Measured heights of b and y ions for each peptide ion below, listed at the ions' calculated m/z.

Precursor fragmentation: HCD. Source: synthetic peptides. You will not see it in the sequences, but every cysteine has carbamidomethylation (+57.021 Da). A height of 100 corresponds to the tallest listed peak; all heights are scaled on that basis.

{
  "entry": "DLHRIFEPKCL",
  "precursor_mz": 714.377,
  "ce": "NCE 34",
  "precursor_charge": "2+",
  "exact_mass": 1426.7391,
  "data": [[132.102, 5, "y1"], [229.118, 1, "b2"], [292.133, 64, "y2"], [318.185, 2, "b5 2+"], [366.177, 9, "b3"], [391.719, 3, "b6 2+"], [420.228, 9, "y3"], [456.240, 15, "b7 2+"], [504.767, 10, "b8 2+"], [517.280, 31, "y4"], [522.278, 21, "b4"], [568.814, 9, "b9 2+"], [600.321, 4, "y9 2+"], [635.362, 12, "b5"], [646.323, 2, "y5"], [648.830, 26, "b10 2+"], [656.863, 2, "y10 2+"], [782.431, 21, "b6"], [793.391, 1, "y6"], [911.473, 100, "b7"], [1008.526, 5, "b8"], [1062.576, 4, "y8"], [1136.621, 29, "b9"], [1199.635, 2, "y9"]]
}

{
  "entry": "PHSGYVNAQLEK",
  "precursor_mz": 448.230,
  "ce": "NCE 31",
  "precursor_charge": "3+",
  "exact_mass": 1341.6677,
  "data": [[147.113, 53, "y1"], [235.119, 41, "b2"], [276.155, 14, "y2"], [322.151, 15, "b3"], [378.177, 19, "b7 2+"], [379.172, 16, "b4"], [389.239, 31, "y3"], [413.696, 7, "b8 2+"], [517.298, 19, "y4"], [542.236, 100, "b5"], [588.335, 34, "y5"], [641.304, 20, "b6"], [702.378, 50, "y6"], [755.347, 10, "b7"]]
}

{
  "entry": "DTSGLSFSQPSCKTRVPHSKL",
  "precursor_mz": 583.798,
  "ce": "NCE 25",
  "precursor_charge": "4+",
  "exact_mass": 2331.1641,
  "data": [[132.102, 4, "y1"], [217.082, 34, "b2"], [304.114, 2, "b3"], [347.229, 3, "y3"], [361.135, 5, "b4"], [470.594, 5, "y12 3+"], [474.219, 7, "b5"], [513.280, 2, "y13 3+"], [542.291, 12, "y14 3+"], [581.341, 2, "y5"], [591.314, 20, "y15 3+"], [620.325, 77, "y16 3+"], [658.019, 19, "y17 3+"], [677.026, 40, "y18 3+"], [705.388, 37, "y12 2+"], [706.037, 100, "y19 3+"], [769.417, 4, "y13 2+"], [812.933, 18, "y14 2+"], [886.467, 9, "y15 2+"], [929.983, 18, "y16 2+"]]
}

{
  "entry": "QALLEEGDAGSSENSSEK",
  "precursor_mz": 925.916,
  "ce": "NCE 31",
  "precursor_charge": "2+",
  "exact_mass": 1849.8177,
  "data": [[147.113, 17, "y1"], [200.103, 83, "b2"], [276.155, 11, "y2"], [313.187, 89, "b3"], [363.187, 21, "y3"], [426.271, 30, "b4"], [450.219, 25, "y4"], [555.314, 12, "b5"], [564.262, 32, "y5"], [693.305, 16, "y6"], [780.337, 33, "y7"], [867.369, 17, "y8"], [924.391, 66, "y9"], [995.428, 59, "y10"], [1110.455, 28, "y11"], [1167.476, 100, "y12"], [1296.519, 79, "y13"], [1425.561, 87, "y14"], [1538.645, 37, "y15"]]
}

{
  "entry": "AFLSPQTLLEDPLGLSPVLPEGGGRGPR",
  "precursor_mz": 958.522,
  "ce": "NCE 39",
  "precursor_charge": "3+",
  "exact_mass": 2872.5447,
  "data": [[175.119, 7, "y1"], [219.113, 41, "b2"], [272.172, 3, "y2"], [328.683, 3, "y7 2+"], [329.193, 8, "y3"], [332.197, 8, "b3"], [419.229, 4, "b4"], [441.731, 8, "y9 2+"], [485.294, 1, "y4"], [498.273, 4, "y10 2+"], [542.316, 1, "y5"], [596.333, 10, "y12 2+"], [599.337, 1, "y6"], [639.849, 5, "y13 2+"], [656.359, 10, "y7"], [696.391, 2, "y14 2+"], [724.902, 6, "y15 2+"], [745.388, 1, "b7"], [781.444, 3, "y16 2+"], [829.970, 100, "y17 2+"], [882.454, 11, "y9"], [887.484, 5, "y18 2+"], [952.005, 3, "y19 2+"], [995.538, 3, "y10"], [1008.547, 5, "y20 2+"], [1065.089, 3, "y21 2+"], [1115.613, 4, "y22 2+"], [1179.642, 1, "y23 2+"], [1191.659, 7, "y12"], [1228.169, 5, "y24 2+"], [1271.685, 2, "y25 2+"], [1278.691, 4, "y13"], [1391.775, 1, "y14"], [1448.797, 1, "y15"], [1658.934, 3, "y17"]]
}

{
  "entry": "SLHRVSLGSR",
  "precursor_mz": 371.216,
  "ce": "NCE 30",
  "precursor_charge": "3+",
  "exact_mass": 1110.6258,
  "data": [[175.119, 9, "y1"], [201.123, 3, "b2"], [247.645, 4, "b4 2+"], [262.151, 1, "y2"], [297.180, 2, "b5 2+"], [319.172, 13, "y3"], [340.696, 1, "b6 2+"], [387.733, 15, "y7 2+"], [432.257, 7, "y4"], [456.262, 100, "y8 2+"], [494.283, 3, "b4"], [512.804, 8, "y9 2+"], [519.289, 9, "y5"], [593.352, 2, "b5"], [618.357, 8, "y6"], [680.384, 1, "b6"]]
}

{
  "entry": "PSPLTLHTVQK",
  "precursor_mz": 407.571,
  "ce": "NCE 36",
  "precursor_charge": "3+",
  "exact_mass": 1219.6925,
  "data": [[147.113, 46, "y1"], [185.092, 100, "b2"], [275.171, 30, "y2"], [306.677, 16, "y5 2+"], [363.219, 2, "y6 2+"], [373.713, 5, "b7 2+"], [374.240, 27, "y3"], [395.229, 10, "b4"], [413.743, 8, "y7 2+"], [424.237, 3, "b8 2+"], [475.287, 54, "y4"], [518.811, 7, "y9 2+"], [562.327, 19, "y10 2+"], [609.361, 3, "b6"], [612.346, 52, "y5"], [725.430, 17, "y6"], [826.478, 40, "y7"], [939.562, 21, "y8"]]
}

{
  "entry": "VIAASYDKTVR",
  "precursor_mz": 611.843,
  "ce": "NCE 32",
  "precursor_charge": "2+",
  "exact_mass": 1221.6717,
  "data": [[175.119, 8, "y1"], [213.160, 35, "b2"], [274.187, 2, "y2"], [284.197, 19, "b3"], [355.234, 3, "b4"], [375.235, 3, "y3"], [391.214, 4, "y6 2+"], [434.730, 12, "y7 2+"], [442.266, 1, "b5"], [470.248, 16, "y8 2+"], [503.330, 16, "y4"], [505.767, 45, "y9 2+"], [562.309, 17, "y10 2+"], [618.357, 9, "y5"], [781.420, 13, "y6"], [868.452, 36, "y7"], [939.489, 32, "y8"], [949.499, 1, "b9"], [1010.527, 100, "y9"], [1123.611, 4, "y10"]]
}

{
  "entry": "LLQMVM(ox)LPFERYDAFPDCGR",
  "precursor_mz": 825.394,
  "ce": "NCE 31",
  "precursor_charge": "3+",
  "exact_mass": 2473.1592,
  "data": [[175.119, 13, "y1"], [227.175, 31, "b2"], [355.234, 46, "b3"], [392.171, 49, "y3"], [486.274, 17, "b4"], [604.251, 19, "y5"], [628.777, 9, "y10 2+"], [732.378, 9, "b6"], [815.359, 100, "y13 2+"], [822.356, 20, "y7"], [871.901, 51, "y14 2+"], [945.419, 70, "y15 2+"], [994.953, 68, "y16 2+"], [1060.474, 55, "y17 2+"], [1124.503, 49, "y18 2+"]]
}

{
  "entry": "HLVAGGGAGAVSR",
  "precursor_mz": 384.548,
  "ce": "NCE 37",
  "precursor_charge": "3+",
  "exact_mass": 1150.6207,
  "data": [[175.119, 42, "y1"], [181.113, 3, "y3 2+"], [211.132, 1, "b4 2+"], [216.632, 2, "y4 2+"], [239.642, 4, "b5 2+"], [251.150, 58, "b2"], [262.151, 48, "y2"], [268.153, 4, "b6 2+"], [296.664, 1, "b7 2+"], [350.219, 23, "b3"], [361.219, 67, "y3"], [366.193, 1, "y9 2+"], [421.256, 13, "b4"], [432.257, 26, "y4"], [451.246, 3, "y11 2+"], [478.277, 19, "b5"], [489.278, 100, "y5"], [535.299, 15, "b6"], [560.315, 8, "y6"], [592.320, 41, "b7"], [617.337, 3, "y7"], [663.357, 2, "b8"], [674.358, 1, "y8"], [720.379, 5, "b9"], [731.379, 1, "y9"]]
}

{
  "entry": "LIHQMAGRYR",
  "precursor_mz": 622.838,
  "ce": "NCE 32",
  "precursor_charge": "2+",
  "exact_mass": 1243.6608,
  "data": [[175.119, 6, "y1"], [347.689, 1, "b6 2+"], [364.234, 7, "b3"], [509.754, 16, "y8 2+"], [551.305, 2, "y4"], [566.296, 4, "y9 2+"], [623.333, 100, "b5"], [753.382, 2, "y6"], [881.441, 2, "y7"], [1018.500, 2, "y8"]]
}

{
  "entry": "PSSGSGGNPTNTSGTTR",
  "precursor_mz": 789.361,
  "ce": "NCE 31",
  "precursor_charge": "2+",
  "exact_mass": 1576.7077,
  "data": [[175.119, 5, "y1"], [185.092, 10, "b2"], [272.124, 6, "b3"], [276.167, 2, "y2"], [329.146, 5, "b4"], [416.178, 5, "b5"], [434.236, 8, "y4"], [467.733, 6, "y9 2+"], [521.268, 12, "y5"], [530.221, 2, "b7"], [622.315, 15, "y6"], [644.263, 21, "b8"], [697.319, 10, "y15 2+"], [736.358, 13, "y7"], [740.835, 4, "y16 2+"], [837.406, 8, "y8"], [934.459, 100, "y9"], [1048.502, 11, "y10"], [1105.523, 11, "y11"], [1162.545, 19, "y12"], [1249.577, 9, "y13"], [1306.598, 10, "y14"], [1393.630, 14, "y15"], [1480.662, 8, "y16"]]
}